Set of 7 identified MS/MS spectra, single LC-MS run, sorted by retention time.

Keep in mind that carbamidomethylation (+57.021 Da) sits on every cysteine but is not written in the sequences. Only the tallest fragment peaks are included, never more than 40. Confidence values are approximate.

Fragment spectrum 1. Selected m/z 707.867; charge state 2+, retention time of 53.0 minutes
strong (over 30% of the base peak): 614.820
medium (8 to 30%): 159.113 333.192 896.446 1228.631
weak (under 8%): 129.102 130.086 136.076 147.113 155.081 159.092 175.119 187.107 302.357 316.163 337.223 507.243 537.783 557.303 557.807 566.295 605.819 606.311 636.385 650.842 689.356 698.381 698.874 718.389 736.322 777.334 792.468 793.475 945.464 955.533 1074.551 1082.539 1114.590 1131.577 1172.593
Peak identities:
147.113  y1 +K
333.192  y2 +W
736.322  y6
1074.551  y9 +PLK
537.783  y9^2+
1131.577  y10 +G
566.295  y10^2+
1228.631  y11 +P
614.820  y11^2+
187.107  b2 +SV
1082.539  b11
129.102  y1-H2O
130.086  y1-NH3
316.163  y2-NH3
605.819  y11-H2O^2+
606.311  y11-NH3^2+
159.113  a2
698.874  p-H2O^2+
155.081  int PG
159.092  imm. W
Candidate sequences:
  SVPGPLKNSSDWK [very high]
Modifications: none
Molecular formula: C63H99N17O20
Monoisotopic mass: 1413.7252 Da
Protein: Serine/threonine-protein kinase 4 (STK4, Q13043)
Residues: 414-426
Order not fixed by the main ion series: S1-V2, P5-K7, N8-D11

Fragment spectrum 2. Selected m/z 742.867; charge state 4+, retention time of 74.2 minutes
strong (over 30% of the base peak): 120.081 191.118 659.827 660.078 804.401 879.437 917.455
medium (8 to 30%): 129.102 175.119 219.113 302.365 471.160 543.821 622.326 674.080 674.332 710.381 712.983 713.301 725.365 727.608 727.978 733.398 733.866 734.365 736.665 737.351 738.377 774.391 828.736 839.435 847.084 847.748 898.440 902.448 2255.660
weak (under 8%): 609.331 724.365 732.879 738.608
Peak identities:
175.119  y1 +R
543.821  y10^2+
622.326  y17^3+
804.401  y22^3+
847.084  y24^3+ +GA
879.437  y25^3+ +P
898.440  y26^3+ +G
674.080  y26^4+
917.455  y27^3+ +G
219.113  b2 +AF
191.118  a2
738.608  p-NH3^4+
120.081  imm. F
674.332  y26^4+ iso1
Candidate sequences:
  AFGGPGAGCISEGRAYDTDAGPVFVKVNR [high]
Modifications: only the fixed ones
Molecular formula: C129H198N38O41S
Monoisotopic mass: 2967.4297 Da
Protein: Fructosamine-3-kinase (FN3K, Q9H479)
Residues: 16-44
Order not fixed by the main ion series: A1-F2, G6-A7, G8-E12, G13-D19, A20-N28

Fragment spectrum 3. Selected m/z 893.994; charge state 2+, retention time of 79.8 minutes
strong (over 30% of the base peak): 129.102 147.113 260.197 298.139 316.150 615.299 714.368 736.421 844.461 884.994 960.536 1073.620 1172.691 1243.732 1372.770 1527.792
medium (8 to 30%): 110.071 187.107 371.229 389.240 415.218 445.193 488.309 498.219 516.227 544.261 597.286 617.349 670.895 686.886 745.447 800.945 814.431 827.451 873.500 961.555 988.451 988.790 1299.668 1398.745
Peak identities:
147.113  y1 +K
260.197  y2 +L
389.240  y3 +E
488.309  y4 +V
617.349  y5 +E
745.447  y6 +K
873.500  y7 +Q
960.536  y8 +S
1073.620  y9 +L
1172.691  y10 +V
1243.732  y11 +A
1372.770  y12 +E
686.886  y12^2+
736.421  y13^2+ +V
800.945  y14^2+ +E
844.461  y15^2+ +S
187.107  b2 +VS
316.150  b3 +E
415.218  b4 +V
544.261  b5 +E
615.299  b6 +A
714.368  b7 +V
827.451  b8 +L
1299.668  b12
1398.745  b13 +V
1527.792  b14 +E
129.102  y1-H2O
371.229  y3-H2O
298.139  b3-H2O
597.286  b6-H2O
884.994  p-H2O^2+
445.193  int SEVE
Candidate sequences:
  VSEVEAVLSQKEVELK [very high]
Modifications: none
Molecular formula: C78H135N19O28
Monoisotopic mass: 1785.9724 Da
Protein: Citron Rho-interacting kinase (CIT, O14578)
Residues: 479-494
Order not fixed by the main ion series: none

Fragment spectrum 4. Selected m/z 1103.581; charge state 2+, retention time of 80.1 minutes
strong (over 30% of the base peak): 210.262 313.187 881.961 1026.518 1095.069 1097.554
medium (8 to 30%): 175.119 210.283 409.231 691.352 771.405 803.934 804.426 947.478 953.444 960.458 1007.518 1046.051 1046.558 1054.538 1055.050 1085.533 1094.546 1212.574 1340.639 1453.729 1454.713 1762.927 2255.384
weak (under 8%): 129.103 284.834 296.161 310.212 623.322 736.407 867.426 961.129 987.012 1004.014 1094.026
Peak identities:
175.119  y1 +R
409.231  y3 +PH
771.405  y7
1026.518  y10 +PSA
1097.554  y11 +A
1212.574  y12 +D
1340.639  y13 +Q
1453.729  y14 +L
1762.927  y17 +PVI
881.961  y17^2+
947.478  y18^2+ +M
1004.014  y19^2+ +L
313.187  b3 +QAL
296.161  b3-NH3
623.322  b6-NH3
736.407  b7-NH3
1007.518  b20-H2O^2+
1095.069  p-NH3^2+
310.212  int PVI
Candidate sequences:
  QALMPVILQDAPSAPGHAPHR [very high]
Modifications: none
Molecular formula: C97H156N30O27S
Monoisotopic mass: 2205.1477 Da
Protein: Serine/threonine-protein kinase D2 (PRKD2, Q9BZL6)
Residues: 506-526
Order not fixed by the main ion series: Q1-A2, P5-I7, P12-A14, P15-A18, P19-H20

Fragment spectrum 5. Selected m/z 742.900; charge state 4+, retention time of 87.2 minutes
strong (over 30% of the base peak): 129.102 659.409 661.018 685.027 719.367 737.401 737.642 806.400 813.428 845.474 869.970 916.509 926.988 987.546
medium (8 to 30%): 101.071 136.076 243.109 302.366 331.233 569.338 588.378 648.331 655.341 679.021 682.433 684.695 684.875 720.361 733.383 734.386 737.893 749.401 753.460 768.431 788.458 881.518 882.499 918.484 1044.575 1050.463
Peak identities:
331.233  y3 +LAK
588.378  y6 +SAV
659.409  y7 +A
788.458  y8 +E
845.474  y9 +G
916.509  y10 +A
987.546  y11 +A
569.338  b5
682.433  b6 +L
753.460  b7 +A
684.875  b13^2+
749.401  b14^2+ +E
813.428  b15^2+ +Q
869.970  b16^2+ +I
926.988  b17^2+ +N
661.018  b18^3+ +Q
684.695  b19^3+ +A
129.102  y1-H2O
918.484  b17-NH3^2+
243.109  int NQ
101.071  imm. Q
685.027  b19^3+ iso1
Candidate sequences:
  KQAQILASEAEKAEQINQAAGEASAVLAK selected as M+1 [high]
Modifications: none
Molecular formula: C126H215N37O45
Monoisotopic mass: 2966.5673 Da
Protein: Stomatin-like protein 2, mitochondrial (STOML2, Q9UJZ1)
Residues: 222-250
Order not fixed by the main ion series: K1-I5, S8-A13, S24-V26, L27-K29

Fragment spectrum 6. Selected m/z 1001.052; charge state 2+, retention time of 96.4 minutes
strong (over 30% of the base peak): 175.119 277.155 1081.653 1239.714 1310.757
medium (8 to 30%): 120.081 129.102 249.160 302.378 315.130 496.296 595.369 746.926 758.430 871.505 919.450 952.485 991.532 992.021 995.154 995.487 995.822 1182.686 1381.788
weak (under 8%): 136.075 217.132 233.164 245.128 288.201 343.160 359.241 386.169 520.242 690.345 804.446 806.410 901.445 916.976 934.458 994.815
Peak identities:
175.119  y1 +R
288.201  y2 +L
359.241  y3 +A
496.296  y4 +H
595.369  y5 +V
758.430  y6 +Y
871.505  y7 +L
1081.653  y9 +PL
1182.686  y10 +T
1239.714  y11 +G
1310.757  y12 +A
1381.788  y13 +A
277.155  b2 +LY
690.345  b6
919.450  b9 +AGT
746.926  y14-NH3^2+
804.446  y15-NH3^2+
901.445  b9-H2O
249.160  a2
991.532  p-H2O^2+
992.021  p-NH3^2+
315.130  int DQA
343.160  int VDQ
386.169  int DQAA
136.075  imm. Y
Candidate sequences:
  LYVDQAAGTPLLYVHALR selected as M+1 [high]
Modifications: none
Molecular formula: C93H146N24O25
Monoisotopic mass: 1999.0891 Da
Protein: Proto-oncogene tyrosine-protein kinase receptor Ret (RET, P07949)
Residues: 40-57
Order not fixed by the main ion series: L1-Y2, V3-Q5, P10-L11

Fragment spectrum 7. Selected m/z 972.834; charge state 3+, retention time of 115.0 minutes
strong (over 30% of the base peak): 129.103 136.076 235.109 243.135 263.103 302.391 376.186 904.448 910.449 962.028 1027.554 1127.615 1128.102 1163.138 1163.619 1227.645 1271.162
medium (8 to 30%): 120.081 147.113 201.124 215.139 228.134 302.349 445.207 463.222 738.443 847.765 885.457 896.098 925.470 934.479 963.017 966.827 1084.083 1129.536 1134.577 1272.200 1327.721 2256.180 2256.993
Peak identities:
147.113  y1 +K
738.443  y13^2+
962.028  y17^2+
1027.554  y18^2+ +M
1084.083  y19^2+ +I
1127.615  y20^2+ +S
1163.138  y21^2+ +A
1227.645  y22^2+ +E
1271.162  y23^2+ +S
1327.721  y24^2+ +L
263.103  b2 +DF
376.186  b3 +L
463.222  b4 +S
129.103  y1-H2O
215.139  y4-NH3^2+
445.207  b4-H2O
1134.577  b20-NH3^2+
235.109  a2
966.827  p-H2O^3+
201.124  int LS
228.134  int NI
243.135  int LE
120.081  imm. F
Candidate sequences:
  DFLSEASIMGQFDHPNIIRLEGVVTK [high]
Modifications: none
Molecular formula: C130H206N34O40S
Monoisotopic mass: 2915.4851 Da
Order not fixed by the main ion series: D1-F2, G10-D13, H14-T25

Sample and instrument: Sample from Homo sapiens. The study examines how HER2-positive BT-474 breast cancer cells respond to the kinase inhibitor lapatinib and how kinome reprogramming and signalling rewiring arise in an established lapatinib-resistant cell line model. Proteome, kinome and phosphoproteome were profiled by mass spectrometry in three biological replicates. Conditions of this sample: material: cultured breast cancer cells. Digestion enzyme: trypsin. The peptide ions were fragmented by HCD.